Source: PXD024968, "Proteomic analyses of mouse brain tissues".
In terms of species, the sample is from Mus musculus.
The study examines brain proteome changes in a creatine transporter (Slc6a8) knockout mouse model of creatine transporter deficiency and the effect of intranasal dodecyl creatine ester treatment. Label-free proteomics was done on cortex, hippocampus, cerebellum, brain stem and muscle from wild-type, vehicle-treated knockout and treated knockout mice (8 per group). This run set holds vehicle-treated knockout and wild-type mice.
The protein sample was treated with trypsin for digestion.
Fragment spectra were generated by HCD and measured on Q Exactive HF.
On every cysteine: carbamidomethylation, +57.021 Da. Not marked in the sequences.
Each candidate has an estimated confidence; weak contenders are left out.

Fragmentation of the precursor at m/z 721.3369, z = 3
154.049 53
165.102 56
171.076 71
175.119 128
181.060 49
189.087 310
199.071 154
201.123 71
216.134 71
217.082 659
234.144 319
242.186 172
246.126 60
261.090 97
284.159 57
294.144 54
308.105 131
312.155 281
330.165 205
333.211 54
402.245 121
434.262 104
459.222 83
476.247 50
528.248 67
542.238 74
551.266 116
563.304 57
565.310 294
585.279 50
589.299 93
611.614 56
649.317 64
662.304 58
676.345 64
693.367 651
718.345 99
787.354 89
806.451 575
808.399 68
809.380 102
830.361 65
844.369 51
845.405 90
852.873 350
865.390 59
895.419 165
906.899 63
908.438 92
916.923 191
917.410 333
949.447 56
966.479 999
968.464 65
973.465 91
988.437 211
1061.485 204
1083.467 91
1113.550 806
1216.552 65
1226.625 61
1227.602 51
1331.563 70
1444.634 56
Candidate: SELKMEIDDLASNMETVSK plus a sodium ion in place of a proton (+21.982 Da), site not determined (confidence 0.90)
Precursor neutral mass: 2160.989 Da
Peak labels:
m/z 189.09: a2
m/z 199.07: b2-H2O
m/z 201.12: TV internal
m/z 216.13: y2-H2O
m/z 217.08: b2
m/z 234.14: y2
m/z 242.19: LK internal
m/z 261.09: ME internal
m/z 312.16: b3-H2O
m/z 330.17: b3
m/z 333.21: y3
m/z 434.26: y4
m/z 551.27: y10++
m/z 585.28: y5
m/z 589.30: b5
m/z 611.61: y16+++
m/z 718.35: b6
m/z 787.35: y14++
m/z 830.36: y7
m/z 844.37: y15-NH3++
m/z 852.87: y15++
m/z 906.90: b16-NH3++
m/z 916.92: y16++
m/z 917.41: y8
m/z 973.47: y17++
m/z 988.44: y9
m/z 1061.49: b9
m/z 1216.55: y11
m/z 1227.60: b11-H2O
m/z 1331.56: y12
m/z 1444.63: y13